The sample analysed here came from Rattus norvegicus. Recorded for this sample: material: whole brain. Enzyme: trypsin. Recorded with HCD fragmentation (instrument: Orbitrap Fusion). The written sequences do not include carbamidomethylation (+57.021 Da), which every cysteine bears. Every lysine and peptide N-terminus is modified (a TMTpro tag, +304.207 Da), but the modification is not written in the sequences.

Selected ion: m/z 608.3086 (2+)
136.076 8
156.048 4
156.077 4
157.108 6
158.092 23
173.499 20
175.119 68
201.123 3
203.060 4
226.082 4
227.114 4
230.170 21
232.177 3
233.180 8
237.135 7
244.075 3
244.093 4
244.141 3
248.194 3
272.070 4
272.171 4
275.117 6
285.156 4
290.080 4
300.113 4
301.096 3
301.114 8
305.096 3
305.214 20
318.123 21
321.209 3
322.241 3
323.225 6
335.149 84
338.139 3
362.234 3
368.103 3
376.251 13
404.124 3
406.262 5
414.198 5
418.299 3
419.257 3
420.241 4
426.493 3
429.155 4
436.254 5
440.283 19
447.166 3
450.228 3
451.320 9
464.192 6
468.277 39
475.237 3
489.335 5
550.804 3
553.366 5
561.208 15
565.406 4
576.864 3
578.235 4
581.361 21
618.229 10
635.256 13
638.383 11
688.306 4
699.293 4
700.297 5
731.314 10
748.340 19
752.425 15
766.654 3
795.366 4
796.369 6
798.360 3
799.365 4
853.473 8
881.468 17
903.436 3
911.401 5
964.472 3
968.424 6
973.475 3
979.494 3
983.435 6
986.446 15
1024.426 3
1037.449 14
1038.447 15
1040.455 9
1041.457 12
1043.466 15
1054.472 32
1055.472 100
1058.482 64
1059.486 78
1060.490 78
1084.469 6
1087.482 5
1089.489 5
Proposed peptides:
1. YIGNECR	high
Modifications: only the fixed ones
Calculated monoisotopic mass: 1214.6038 Da
Mass error: -1.0 ppm
Matched intensity: 39%
Backbone bonds with an ion: 6 of 6
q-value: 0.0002
Order not fixed by the main ion series: none
Fragment assignments: y1 +R (175.119), y2 +C (335.149), y3 +E (464.192), y4 +N (578.235), y5 +G (635.256), y6 +I (748.340), b1 +Y (468.277), b2 +I (581.361), b3 +G (638.383), b4 +N (752.425), b5 +E (881.468), y1-H2O (157.108), y1-NH3 (158.092), y2-NH3 (318.123), y3-NH3 (447.166), y4-NH3 (561.208), y5-NH3 (618.229), y6-NH3 (731.314), a1 (440.283), a2 (553.366), a5 (853.473), int. IGN (285.156), int. GNE (301.114), int. NEC (404.124), int. IGNE (414.198), imm. Y (136.076), tag ion (305.214)